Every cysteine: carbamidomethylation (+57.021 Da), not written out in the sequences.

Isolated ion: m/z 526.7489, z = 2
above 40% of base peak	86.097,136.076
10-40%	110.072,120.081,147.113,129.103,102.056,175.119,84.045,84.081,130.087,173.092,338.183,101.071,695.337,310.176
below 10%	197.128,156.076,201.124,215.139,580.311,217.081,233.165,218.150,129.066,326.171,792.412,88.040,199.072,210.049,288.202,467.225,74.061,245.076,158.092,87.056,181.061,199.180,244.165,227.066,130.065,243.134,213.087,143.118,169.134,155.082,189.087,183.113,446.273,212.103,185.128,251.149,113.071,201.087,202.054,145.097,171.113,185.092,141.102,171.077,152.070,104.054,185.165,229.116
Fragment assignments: 175.119 [y1]; 338.183 [y2]; 467.225 [y3]; 580.311 [y4]; 695.337 [y5]; 245.076 [b2]; 158.092 [y1-NH3]; 227.066 [b2-H2O]; 102.056 [a1]; 217.081 [a2]; 84.045 [Imm-E-H2O]; 86.097 [Imm-L/I]; 88.040 [Imm-D]; 136.076 [Imm-Y]
Interpretation: EDIDLEYR
Est. probability: 99%
Other possibilities: n/a
Calculated mass: 1051.4822 Da
Precursor error: +1.0 ppm
Intensity explained: 39%
Backbone bonds with an ion: 6 of 7
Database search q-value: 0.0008
Source protein: NFX1-type zinc finger-containing protein 1 homolog (znfx-1, E9P860)
Position in protein: 991-998
Organism: Caenorhabditis elegans
Neutral mass: 1051.483 Da
Order taken from the database: E1-D2

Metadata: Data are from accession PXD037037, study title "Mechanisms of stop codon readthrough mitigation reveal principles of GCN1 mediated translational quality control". The study covers Caenorhabditis elegans and Homo sapiens. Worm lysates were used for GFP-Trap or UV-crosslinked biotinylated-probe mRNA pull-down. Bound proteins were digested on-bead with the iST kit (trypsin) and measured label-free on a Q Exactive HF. Proteins were cut into peptides with trypsin. Acquired on Q Exactive HF with HCD.